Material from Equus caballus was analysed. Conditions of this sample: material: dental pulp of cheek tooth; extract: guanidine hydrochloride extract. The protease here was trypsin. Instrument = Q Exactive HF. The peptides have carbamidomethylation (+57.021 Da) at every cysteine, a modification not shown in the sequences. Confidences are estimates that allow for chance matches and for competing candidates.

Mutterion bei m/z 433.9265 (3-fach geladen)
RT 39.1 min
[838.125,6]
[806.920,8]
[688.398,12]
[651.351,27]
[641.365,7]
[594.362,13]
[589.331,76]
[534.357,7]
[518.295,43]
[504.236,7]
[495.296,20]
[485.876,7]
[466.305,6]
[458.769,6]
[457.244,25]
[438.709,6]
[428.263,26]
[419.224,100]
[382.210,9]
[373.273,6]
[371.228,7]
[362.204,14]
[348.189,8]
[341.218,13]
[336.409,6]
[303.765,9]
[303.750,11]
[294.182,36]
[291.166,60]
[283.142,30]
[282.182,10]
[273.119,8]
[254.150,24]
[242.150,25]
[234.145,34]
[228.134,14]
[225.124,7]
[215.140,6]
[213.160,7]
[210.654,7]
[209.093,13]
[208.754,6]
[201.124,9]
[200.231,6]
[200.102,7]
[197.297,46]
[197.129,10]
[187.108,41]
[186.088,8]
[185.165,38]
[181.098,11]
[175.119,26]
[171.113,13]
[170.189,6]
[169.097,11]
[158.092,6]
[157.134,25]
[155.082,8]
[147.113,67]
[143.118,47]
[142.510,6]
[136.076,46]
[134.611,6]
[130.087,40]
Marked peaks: y(1) +K = 147.113, y(2) +S = 234.145, y(3) +G = 291.166, y(4) +A = 362.204, y(5) +G = 419.224, y(6) +V = 518.295, y(7) +A = 589.331, y(8) +V = 688.398, b(2) +VL = 213.160, b(3) +Q = 341.218, y(1)-17 = 130.087, b(5)-18 = 495.296, b(6)-18 = 594.362, a(2) = 185.165, internal VA-28 = 143.118, internal VA = 171.113, internal GAG = 186.088, internal QA = 200.102, internal TV = 201.124, internal AVG = 228.134, internal LQ = 242.150, internal GAGS = 273.119, internal ATVV = 371.228
Peptide: VLQATVVAVGAGSK
Certainty: high, 99%
Modifications: none
Calculated monoisotopic mass: 1298.7558 Da
Precursor mass error: +1.4 ppm
Matched intensity: 54%
Backbone bonds with an ion: 10 of 13
Protein: 10 kDa heat shock protein, mitochondrial (HSPE1, A0A9L0SWR6)
Protein's organism: Equus caballus
Precursor neutral mass: 1298.758 Da
Order not shown by the fragments: V1-L2, A4-V6